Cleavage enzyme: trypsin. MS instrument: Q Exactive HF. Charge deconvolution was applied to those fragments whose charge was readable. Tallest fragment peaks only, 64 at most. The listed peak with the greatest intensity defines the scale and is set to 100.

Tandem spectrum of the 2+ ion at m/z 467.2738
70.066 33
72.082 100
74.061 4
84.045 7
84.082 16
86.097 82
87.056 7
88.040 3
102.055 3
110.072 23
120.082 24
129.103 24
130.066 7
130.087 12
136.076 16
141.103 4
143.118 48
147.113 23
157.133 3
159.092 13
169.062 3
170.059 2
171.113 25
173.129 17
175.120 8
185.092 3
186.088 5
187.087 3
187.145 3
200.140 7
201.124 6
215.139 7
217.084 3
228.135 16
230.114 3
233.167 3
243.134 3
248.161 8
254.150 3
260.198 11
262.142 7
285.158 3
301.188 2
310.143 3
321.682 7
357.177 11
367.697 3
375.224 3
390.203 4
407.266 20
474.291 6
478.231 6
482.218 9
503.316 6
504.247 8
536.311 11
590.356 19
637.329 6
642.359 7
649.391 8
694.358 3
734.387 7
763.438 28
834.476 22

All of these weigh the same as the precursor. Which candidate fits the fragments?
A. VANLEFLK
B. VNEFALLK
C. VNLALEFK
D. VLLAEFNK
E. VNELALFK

Pick A, VANLEFLK. Matched b and y fragment ions: 9 for A, 3 for B, 3 for C, 2 for D and 3 for E.

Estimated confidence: very high, 99%
Peak annotations: 72.08 [imm V]; 86.10 [imm L/I]; 143.12 [a2]; 763.44 [y6]; 171.11 [b2]; 129.10 [y1-H2O]; 120.08 [imm F]; 147.11 [y1]; 834.48 [y7]; 407.27 [y3]; 228.14 [internal NL]; 84.08 [imm K-NH3]; 130.09 [y1-NH3]; 357.18 [internal NLE]; 260.20 [y2]; 536.31 [y4]; 649.39 [y5]; 504.25 [internal NLEF]; 87.06 [imm N]; 200.14 [internal NL-CO]; 215.14 [internal LE-CO]; 84.05 [imm E-H2O]; 186.09 [internal AN]; 390.20 [internal LEF]; 243.13 [internal LE]; 285.16 [b3]; 102.06 [imm E]